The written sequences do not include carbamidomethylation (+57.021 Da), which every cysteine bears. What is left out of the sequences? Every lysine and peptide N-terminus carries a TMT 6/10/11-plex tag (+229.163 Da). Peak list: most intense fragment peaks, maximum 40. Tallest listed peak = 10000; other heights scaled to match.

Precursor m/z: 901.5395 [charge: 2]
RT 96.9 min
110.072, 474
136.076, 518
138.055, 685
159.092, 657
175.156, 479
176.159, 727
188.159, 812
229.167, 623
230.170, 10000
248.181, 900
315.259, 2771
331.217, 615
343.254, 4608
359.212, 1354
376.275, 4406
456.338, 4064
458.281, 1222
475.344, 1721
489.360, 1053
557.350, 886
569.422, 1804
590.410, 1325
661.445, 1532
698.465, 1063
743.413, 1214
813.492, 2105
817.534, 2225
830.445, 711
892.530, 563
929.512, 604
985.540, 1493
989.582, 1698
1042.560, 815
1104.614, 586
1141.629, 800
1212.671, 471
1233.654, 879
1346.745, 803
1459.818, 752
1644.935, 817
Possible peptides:
1. ILIEDGN[Deamidated]GVATLK (confidence 0.98)
PTMs: deamidation on N7 | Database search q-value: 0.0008 | Source protein: Complement C3 (C3, A0A8C0NYP3) | Protein's organism: Canis lupus | Neutral mass: 1801.064 Da
Matched peaks:
  230.170 intact tag
  315.259 a1
  343.254 b1
  376.275 y1
  456.338 b2
  489.360 y2
  569.422 b3
  590.410 y3
  661.445 y4
  698.465 b4
  813.492 b5
  817.534 y6
  892.530 precursor-18^2+
  985.540 b7
  989.582 y8
  1042.560 b8
  1104.614 y9
  1141.629 b9
  1212.671 b10
  1233.654 y10
  1346.745 y11
  1459.818 y12

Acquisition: The sample was taken from Canis lupus familiaris. Experimental condition: material: blood plasma. Digest: trypsin. The instrument was Q Exactive Plus.